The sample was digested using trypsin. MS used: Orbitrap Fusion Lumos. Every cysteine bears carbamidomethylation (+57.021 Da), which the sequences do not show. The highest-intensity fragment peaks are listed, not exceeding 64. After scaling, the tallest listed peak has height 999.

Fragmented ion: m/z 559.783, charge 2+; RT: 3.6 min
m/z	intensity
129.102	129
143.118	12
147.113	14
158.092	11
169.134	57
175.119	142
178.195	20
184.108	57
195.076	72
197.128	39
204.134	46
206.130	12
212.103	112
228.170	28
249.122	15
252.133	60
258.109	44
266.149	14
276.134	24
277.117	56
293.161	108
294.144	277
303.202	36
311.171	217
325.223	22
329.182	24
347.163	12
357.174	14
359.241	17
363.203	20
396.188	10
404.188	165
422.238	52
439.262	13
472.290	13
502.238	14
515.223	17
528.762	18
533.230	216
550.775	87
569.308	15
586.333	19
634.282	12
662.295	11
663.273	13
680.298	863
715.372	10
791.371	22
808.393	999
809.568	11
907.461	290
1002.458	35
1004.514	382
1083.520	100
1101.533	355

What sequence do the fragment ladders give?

A precursor at m/z 559.783 with charge 2+ means a neutral mass of 1117.551 Da.

y series, read from the C-terminus, beginning at water plus a proton (19.018):
y1 175.119: +156.101 = R
y3 347.163: +172.044 = a gap that could be D + G
y4 404.188: +57.025 = G
y5 533.230: +129.042 = E
y6 680.298: +147.068 = F
y7 808.393: +128.095 = K
y8 907.461: +99.068 = V
y9 1004.514: +97.053 = P
From the final y ion to the full peptide (MH+): 114.04 = N

b ladder from the N-terminus, baseline proton = 1.007:
b2 212.103: +211.096 = a gap that could be N + P
b3 311.171: +99.068 = V
b4 439.262: +128.091 = K
b5 586.333: +147.071 = F
b6 715.372: +129.039 = E

Putting the steps together: NPVKFEG<gap 172.044>R. This is not a full sequence.

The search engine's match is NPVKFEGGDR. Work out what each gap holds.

GD weighs 172.048, for the gap of 172.044.
Calculated mass 1117.552 Da; observed 1117.551 Da.

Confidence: 0.99
Fragment annotation:
| m/z | ion |
|---|---|
| 158.09 | y1-NH3 |
| 169.13 | int(PV-CO) |
| 175.12 | y1 |
| 184.11 | a2 |
| 195.08 | b2-NH3 |
| 197.13 | int(PV) |
| 212.10 | b2 |
| 228.17 | int(VK) |
| 249.12 | int(FE-CO) |
| 277.12 | int(FE) |
| 293.16 | b3-H2O |
| 294.14 | b3-NH3 |
| 311.17 | b3 |
| 325.22 | int(PVK) |
| 347.16 | y3 |
| 396.19 | y7-NH3++ |
| 404.19 | y4 |
| 422.24 | b4-NH3 |
| 439.26 | b4 |
| 472.29 | int(PVKF) |
| 515.22 | y5-H2O |
| 533.23 | y5 |
| 550.78 | precursor-H2O++ |
| 569.31 | b5-NH3 |
| 586.33 | b5 |
| 663.27 | y6-NH3 |
| 680.30 | y6 |
| 715.37 | b6 |
| 791.37 | y7-NH3 |
| 808.39 | y7 |
| 907.46 | y8 |
| 1004.51 | y9 |